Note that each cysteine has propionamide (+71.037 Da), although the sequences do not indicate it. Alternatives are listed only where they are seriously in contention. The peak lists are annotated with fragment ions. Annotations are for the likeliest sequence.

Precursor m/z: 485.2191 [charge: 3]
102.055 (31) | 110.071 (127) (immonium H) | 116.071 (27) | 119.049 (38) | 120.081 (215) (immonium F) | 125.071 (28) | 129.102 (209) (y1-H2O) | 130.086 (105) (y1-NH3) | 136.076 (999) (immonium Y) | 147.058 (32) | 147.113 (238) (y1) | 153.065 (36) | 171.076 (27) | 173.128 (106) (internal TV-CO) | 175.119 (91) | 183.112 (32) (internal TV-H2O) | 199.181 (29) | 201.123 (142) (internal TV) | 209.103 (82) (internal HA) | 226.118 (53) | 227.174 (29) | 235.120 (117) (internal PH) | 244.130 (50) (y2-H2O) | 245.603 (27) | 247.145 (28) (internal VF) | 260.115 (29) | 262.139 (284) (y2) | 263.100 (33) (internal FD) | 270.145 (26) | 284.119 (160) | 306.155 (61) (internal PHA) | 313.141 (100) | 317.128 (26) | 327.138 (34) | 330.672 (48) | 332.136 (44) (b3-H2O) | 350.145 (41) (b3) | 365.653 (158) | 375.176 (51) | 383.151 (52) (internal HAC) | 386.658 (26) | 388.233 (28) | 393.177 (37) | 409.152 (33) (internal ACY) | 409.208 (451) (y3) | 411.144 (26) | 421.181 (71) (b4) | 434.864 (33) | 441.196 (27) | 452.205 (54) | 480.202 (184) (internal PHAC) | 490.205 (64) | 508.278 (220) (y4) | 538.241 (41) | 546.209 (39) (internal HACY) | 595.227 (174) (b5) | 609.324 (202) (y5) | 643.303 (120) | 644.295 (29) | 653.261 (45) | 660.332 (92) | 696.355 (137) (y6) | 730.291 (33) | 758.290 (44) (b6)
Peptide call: DPHACYSTVFDK (almost certain, 99%)
Modifications: only the fixed ones
Chemical formula: C64H92N16O21S
Calculated mass: 1452.6344 Da
Mass error: +0.8 ppm
Bonds covered: 9 of 11
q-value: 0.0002
Protein: Albumin (ALB, P02769)
Position in protein: 388-399
Precursor neutral mass: 1452.635 Da

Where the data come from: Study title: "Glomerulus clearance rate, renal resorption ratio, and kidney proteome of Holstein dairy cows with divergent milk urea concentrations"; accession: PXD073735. This one is from Bos taurus. Experimental condition: strain: German Holstein; material: kidney cortex and medulla; medium: total mixed ration, 15% crude protein. The digestion used trypsin. These spectra were measured on Q Exactive HF.